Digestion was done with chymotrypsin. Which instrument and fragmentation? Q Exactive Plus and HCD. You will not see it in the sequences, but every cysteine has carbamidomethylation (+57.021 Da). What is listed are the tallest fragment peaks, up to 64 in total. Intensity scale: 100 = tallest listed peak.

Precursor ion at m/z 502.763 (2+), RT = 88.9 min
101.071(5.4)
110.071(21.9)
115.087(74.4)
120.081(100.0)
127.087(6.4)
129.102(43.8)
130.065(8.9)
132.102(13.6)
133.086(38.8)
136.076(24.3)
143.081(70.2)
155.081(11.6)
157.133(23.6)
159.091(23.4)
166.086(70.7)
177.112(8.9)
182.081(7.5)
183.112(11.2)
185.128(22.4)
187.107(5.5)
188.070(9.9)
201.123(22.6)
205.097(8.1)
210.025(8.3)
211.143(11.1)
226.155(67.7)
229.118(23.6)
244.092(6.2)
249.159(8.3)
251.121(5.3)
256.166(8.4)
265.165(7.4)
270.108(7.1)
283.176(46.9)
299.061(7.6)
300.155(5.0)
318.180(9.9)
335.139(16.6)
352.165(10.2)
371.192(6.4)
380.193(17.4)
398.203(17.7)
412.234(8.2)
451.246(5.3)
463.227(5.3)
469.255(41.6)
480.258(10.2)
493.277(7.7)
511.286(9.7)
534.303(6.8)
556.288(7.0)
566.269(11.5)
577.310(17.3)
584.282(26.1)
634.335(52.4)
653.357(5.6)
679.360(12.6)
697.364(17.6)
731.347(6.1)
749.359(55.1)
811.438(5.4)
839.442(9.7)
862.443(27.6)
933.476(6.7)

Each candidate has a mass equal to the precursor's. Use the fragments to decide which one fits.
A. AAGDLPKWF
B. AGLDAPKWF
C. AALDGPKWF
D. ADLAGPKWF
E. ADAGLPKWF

Option C. How many b and y ions does each candidate match? 9 for A, 7 for B, 13 for C, 10 for D and 7 for E.

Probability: 99%
Identified fragments: {"115.09": "a2", "120.08": "immonium F", "127.09": "GP-CO internal", "143.08": "b2", "155.08": "GP internal", "157.13": "AL-CO internal", "159.09": "immonium W", "166.09": "y1", "185.13": "AL internal", "201.12": "LD-CO internal", "226.16": "PK internal", "229.12": "LD internal", "256.17": "b3", "270.11": "DGP internal", "283.18": "GPK internal", "300.16": "ALD internal", "318.18": "b7-H2O++", "352.17": "y2", "371.19": "b4", "398.20": "DGPK internal", "412.23": "PKW internal", "463.23": "y3-NH3", "469.26": "GPKW internal", "480.26": "y3", "577.31": "y4", "634.34": "y5", "653.36": "b7", "731.35": "y6-H2O", "749.36": "y6", "839.44": "b8", "862.44": "y7", "933.48": "y8"}